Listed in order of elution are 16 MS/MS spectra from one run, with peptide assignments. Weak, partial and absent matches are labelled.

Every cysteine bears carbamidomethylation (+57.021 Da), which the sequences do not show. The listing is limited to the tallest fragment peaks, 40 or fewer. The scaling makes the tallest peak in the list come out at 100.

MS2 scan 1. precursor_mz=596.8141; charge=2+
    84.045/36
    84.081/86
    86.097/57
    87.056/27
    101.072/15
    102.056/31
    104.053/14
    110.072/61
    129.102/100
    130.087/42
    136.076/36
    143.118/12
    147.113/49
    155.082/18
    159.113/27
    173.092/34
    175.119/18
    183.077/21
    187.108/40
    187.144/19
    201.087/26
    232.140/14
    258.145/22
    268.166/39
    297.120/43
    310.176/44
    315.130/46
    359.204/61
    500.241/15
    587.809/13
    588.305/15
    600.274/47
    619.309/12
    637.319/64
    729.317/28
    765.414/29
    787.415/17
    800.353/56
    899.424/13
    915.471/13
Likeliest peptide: EANIKPTEYK
Match confidence: almost certain
Close rivals: none
Mass error: +0.1 ppm
Bond coverage: 6 of 9
From protein: Zgc:152830 (zgc:152830, A0A671U9K6)
Matched peaks:
84.045,E-H2O immonium
84.081,K-NH3 immonium
86.097,L/I immonium
87.056,N immonium
102.056,a1
129.102,y1-H2O
130.087,y1-NH3
136.076,Y immonium
147.113,y1
173.092,a2
183.077,b2-H2O
201.087,b2
297.120,b3-H2O
310.176,y2
315.130,b3
587.809,precursor-H2O++
588.305,precursor-NH3++
619.309,y5-H2O
637.319,y5
765.414,y6

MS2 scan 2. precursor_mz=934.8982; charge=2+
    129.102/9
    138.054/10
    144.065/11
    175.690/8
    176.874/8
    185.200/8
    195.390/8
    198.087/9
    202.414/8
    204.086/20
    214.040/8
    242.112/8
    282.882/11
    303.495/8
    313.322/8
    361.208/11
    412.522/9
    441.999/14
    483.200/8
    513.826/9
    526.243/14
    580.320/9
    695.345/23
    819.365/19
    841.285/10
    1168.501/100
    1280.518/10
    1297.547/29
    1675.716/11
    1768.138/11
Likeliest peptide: ACGPSVEPTCDDRYNK
Match confidence: highly likely
Close rivals: none
Mass error: -0.6 ppm
Bond coverage: 5 of 15
Matched peaks:
129.102,y1-H2O
242.112,int(GPS)
580.320,y4
695.345,y5
819.365,y14++
1168.501,y9
1280.518,y10-NH3
1297.547,y10

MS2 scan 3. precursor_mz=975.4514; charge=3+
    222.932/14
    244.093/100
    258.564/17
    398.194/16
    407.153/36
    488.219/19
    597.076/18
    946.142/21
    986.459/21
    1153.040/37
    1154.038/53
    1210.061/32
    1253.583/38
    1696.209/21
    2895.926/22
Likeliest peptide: DQYVNPNSQTSLGQEKPSEQESTETK
Match confidence: about even
Close rivals: none
Matched peaks:
244.093,b2
407.153,b3
488.219,b4-H2O
1153.040,y21++
1210.061,y22++

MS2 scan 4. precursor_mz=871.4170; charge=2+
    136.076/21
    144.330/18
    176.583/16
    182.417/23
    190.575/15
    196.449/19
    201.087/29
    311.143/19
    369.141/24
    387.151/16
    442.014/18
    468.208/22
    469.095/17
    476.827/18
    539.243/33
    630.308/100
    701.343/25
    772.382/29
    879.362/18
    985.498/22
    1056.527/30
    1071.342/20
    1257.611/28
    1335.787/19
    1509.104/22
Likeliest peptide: EGEAVAEAAAAAAPEGEAK
Match confidence: highly likely
Close rivals: none
Mass error: +1.6 ppm
Bond coverage: 6 of 18
From protein: MARCKS-like 1a (marcksl1a, A0A671WFJ7)
Matched peaks:
201.087,int(EA)
369.141,b4-H2O
387.151,b4
468.208,b5-H2O
539.243,b6-H2O
630.308,y6
701.343,y7
772.382,y8
985.498,y11
1056.527,y12

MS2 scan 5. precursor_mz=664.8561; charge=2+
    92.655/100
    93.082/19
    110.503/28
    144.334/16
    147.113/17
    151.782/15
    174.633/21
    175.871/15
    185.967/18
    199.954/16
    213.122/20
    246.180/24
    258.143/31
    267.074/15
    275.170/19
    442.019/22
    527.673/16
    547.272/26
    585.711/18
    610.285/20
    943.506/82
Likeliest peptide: SGLQPVTVADDVK
Match confidence: highly likely
Close rivals: none
Mass error: -0.5 ppm
Bond coverage: 5 of 12
From protein: Regulator of chromosome condensation 2 (RCC2, A0A671VEK8)
Matched peaks:
147.113,y1
246.180,y2
258.143,b3
547.272,y5
943.506,y9

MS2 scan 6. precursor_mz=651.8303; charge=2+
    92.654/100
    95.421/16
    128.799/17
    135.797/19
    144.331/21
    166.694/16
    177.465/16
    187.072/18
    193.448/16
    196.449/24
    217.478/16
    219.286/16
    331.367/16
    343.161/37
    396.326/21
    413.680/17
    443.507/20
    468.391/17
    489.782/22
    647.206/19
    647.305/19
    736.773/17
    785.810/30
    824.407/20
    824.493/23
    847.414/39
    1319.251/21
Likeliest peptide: VDQISIEEVDR
Match confidence: highly likely
Close rivals: none
Mass error: -0.2 ppm
Bond coverage: 3 of 10
From protein: Developmentally-regulated GTP-binding protein 2 (DRG2, A0A671X2H4)
Matched peaks:
343.161,b3
647.305,y5
847.414,y7

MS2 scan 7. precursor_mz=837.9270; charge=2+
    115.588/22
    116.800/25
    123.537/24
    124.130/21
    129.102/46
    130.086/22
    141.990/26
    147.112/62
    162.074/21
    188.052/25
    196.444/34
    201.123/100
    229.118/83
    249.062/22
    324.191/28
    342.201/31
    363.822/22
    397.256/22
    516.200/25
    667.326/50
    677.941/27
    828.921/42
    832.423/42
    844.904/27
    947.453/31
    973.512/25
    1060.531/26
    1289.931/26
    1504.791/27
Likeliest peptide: EVISWLDRNQSAEK
Match confidence: highly likely
Close rivals: none
Mass error: +1.3 ppm
Bond coverage: 6 of 13
From protein: Heat shock protein family A (Hsp70) member 8b (HSPA8, A0A671X7J1)
Matched peaks:
129.102,y1-H2O
130.086,y1-NH3
147.112,y1
201.123,a2
229.118,b2
324.191,b3-H2O
342.201,b3
667.326,y11++
828.921,precursor-H2O++
832.423,y7
947.453,y8
1060.531,y9

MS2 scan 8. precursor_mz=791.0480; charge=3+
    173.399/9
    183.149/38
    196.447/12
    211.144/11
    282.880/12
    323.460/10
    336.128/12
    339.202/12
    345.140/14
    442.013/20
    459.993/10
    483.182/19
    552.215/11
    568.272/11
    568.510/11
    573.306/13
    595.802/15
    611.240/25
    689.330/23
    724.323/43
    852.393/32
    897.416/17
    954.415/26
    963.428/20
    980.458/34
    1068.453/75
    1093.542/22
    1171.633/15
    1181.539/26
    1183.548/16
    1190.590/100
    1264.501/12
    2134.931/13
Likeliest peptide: SEHEQLTENIPIQYNSGHFK
Match confidence: almost certain
Close rivals: none
Mass error: -0.8 ppm
Bond coverage: 10 of 19
From protein: glutamine--fructose-6-phosphate transaminase (isomerizing) (GFPT2, A0A671WFI5)
Matched peaks:
183.149,int(IP-CO)
211.144,int(IP)
336.128,b3-H2O
339.202,int(PIQ)
345.140,int(TEN)
483.182,b4
595.802,y10++
611.240,b5
689.330,y6
724.323,b6
852.393,y7
954.415,b8
963.428,y8-NH3
980.458,y8
1068.453,b9
1093.542,y9
1181.539,b10
1190.590,y10

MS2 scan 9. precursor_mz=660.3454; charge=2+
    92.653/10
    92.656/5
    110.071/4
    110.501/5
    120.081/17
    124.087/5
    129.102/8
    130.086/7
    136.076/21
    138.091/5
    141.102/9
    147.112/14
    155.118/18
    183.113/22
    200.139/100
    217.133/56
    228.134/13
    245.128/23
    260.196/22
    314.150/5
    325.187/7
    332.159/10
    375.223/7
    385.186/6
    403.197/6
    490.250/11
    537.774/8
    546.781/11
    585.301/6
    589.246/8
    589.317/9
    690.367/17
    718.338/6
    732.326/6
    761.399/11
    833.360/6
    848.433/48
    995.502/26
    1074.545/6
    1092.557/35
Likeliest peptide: NLPFSATVDDLK
Match confidence: almost certain
Close rivals: none
Mass error: -0.5 ppm
Bond coverage: 10 of 11
From protein: Nucleolin (ncl, A0A671Z3U5)
Matched peaks:
120.081,F immonium
129.102,y1-H2O
130.086,y1-NH3
147.112,y1
200.139,a2
217.133,int(PF-CO)
228.134,b2
245.128,int(PF)
260.196,y2
314.150,int(PFS-H2O)
325.187,b3
332.159,int(PFS)
375.223,y3
403.197,int(PFSA)
490.250,y4
537.774,y10-H2O++
546.781,y10++
589.317,y5
690.367,y6
761.399,y7
848.433,y8
995.502,y9
1074.545,y10-H2O
1092.557,y10

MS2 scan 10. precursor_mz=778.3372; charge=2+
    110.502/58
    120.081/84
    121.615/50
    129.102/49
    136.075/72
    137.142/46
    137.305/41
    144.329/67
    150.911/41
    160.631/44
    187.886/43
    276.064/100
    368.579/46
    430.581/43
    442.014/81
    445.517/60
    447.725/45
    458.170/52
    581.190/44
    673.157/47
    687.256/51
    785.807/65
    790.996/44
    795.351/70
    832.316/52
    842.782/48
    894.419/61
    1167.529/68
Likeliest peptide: DCISWVGEEGEFK
Match confidence: highly likely
Close rivals: none
Mass error: -4.0 ppm
Bond coverage: 4 of 12
From protein: GA-binding protein alpha chain (GABPA, A0A671W0L3)
Matched peaks:
120.081,F immonium
129.102,y1-H2O
276.064,b2
458.170,b4-H2O
795.351,y7
894.419,y8
1167.529,y10

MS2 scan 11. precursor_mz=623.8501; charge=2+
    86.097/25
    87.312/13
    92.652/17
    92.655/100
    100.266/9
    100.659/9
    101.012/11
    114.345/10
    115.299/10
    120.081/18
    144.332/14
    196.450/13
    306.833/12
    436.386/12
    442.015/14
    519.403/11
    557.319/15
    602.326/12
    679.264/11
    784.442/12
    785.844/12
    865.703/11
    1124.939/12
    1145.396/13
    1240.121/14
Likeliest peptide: FTTLQVWPVR
Match confidence: about even
Close rivals: none
Matched peaks:
86.097,L/I immonium
120.081,F immonium
557.319,y4
784.442,y6

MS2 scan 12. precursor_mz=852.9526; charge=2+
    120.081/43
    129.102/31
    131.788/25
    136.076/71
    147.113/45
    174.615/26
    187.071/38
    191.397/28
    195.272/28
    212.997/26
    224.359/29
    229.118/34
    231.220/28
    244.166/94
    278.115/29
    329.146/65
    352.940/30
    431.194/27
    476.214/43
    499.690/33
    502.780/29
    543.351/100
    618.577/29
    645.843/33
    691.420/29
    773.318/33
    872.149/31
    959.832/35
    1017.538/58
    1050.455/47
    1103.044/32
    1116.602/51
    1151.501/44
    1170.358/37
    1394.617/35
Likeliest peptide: DAAAFLVSCQVPSLVK
Match confidence: highly likely
Close rivals: none
Mass error: -0.6 ppm
Bond coverage: 7 of 15
From protein: Clustered mitochondria protein homolog (CLUH, A0A671XM97)
Matched peaks:
120.081,F immonium
129.102,y1-H2O
147.113,y1
187.071,b2
329.146,b4
476.214,b5
543.351,y5
1017.538,y9
1116.602,y10

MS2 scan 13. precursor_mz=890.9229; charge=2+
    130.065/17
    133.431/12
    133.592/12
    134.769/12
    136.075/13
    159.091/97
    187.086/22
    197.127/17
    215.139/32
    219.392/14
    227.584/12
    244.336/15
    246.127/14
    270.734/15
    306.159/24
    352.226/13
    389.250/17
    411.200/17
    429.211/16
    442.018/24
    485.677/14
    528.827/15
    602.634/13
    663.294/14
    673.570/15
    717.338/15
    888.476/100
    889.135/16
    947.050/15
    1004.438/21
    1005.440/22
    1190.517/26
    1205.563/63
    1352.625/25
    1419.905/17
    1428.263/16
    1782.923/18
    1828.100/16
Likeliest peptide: ELWFSDDPSVTDTLR
Match confidence: highly likely
Close rivals: none
Mass error: -0.2 ppm
Bond coverage: 4 of 14
From protein: Apoptosis-inducing factor 1, mitochondrial (AIFM1, A0A671W916)
Matched peaks:
159.091,W immonium
215.139,a2
389.250,y3
411.200,b3-H2O
429.211,b3
888.476,y8
1205.563,y11
1352.625,y12

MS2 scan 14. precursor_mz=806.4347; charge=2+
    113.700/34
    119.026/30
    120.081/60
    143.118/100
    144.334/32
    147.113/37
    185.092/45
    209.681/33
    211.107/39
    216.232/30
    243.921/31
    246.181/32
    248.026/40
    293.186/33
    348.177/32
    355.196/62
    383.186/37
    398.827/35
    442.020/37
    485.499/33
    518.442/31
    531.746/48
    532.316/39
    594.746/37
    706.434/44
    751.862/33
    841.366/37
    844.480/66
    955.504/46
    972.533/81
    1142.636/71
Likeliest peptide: AVSPDGLQEAIDGLVK
Match confidence: highly likely
Close rivals: none
Mass error: +2.0 ppm
Bond coverage: 6 of 15
From protein: Phosphoacetylglucosamine mutase (PGM3, A0A671WXV4)
Matched peaks:
143.118,a2
147.113,y1
246.181,y2
355.196,b4
844.480,y8
955.504,y9-NH3
972.533,y9
1142.636,y11

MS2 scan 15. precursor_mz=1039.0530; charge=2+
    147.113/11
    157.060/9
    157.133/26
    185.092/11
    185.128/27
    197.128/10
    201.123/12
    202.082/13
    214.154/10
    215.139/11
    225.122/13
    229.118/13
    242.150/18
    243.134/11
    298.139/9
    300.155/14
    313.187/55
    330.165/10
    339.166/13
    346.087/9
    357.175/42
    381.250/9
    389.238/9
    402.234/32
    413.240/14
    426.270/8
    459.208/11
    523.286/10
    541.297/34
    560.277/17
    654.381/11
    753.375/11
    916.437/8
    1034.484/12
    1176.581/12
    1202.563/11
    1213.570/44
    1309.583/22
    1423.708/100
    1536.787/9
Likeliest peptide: AIQLDIPLPEAYSFESVGK
Match confidence: highly likely
Close rivals: none
Mass error: +6.5 ppm
Bond coverage: 9 of 18
From protein: N-acyl-aromatic-L-amino acid amidohydrolase (LOC115583304, A0A671TVW0)
Matched peaks:
147.113,y1
157.133,a2
185.128,b2
201.123,int(LD-CO)
214.154,int(IQ-CO)
229.118,int(LD)
242.150,int(IQ)
298.139,int(PEA)
313.187,b3
357.175,int(QLD)
426.270,b4
523.286,b5-H2O
541.297,b5
654.381,b6
753.375,y7
916.437,y8
1213.570,y11
1423.708,y13
1536.787,y14

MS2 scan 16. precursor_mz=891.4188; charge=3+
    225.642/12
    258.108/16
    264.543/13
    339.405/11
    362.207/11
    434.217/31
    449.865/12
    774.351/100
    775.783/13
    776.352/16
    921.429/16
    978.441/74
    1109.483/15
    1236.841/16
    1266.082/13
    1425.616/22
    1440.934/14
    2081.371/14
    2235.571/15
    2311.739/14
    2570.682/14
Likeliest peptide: SSTLQEFVQNLSQTMGFPQDQMR
Match confidence: highly likely
Close rivals: none
Mass error: -0.9 ppm
Bond coverage: 6 of 22
From protein: Ubiquitin carboxyl-terminal hydrolase 7 (USP7, A0A671XK44)
Matched peaks:
258.108,b3-H2O
434.217,y3
774.351,y6
776.352,b7-NH3
921.429,y7
978.441,y8
1109.483,y9
1425.616,y12

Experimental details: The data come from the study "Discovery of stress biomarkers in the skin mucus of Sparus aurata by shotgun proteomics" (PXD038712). This one is from Sparus aurata. The sample: material: skin mucus; treatment: hypoxia. Enzyme used for proteolysis: trypsin. What were the spectra measured on? Q Exactive.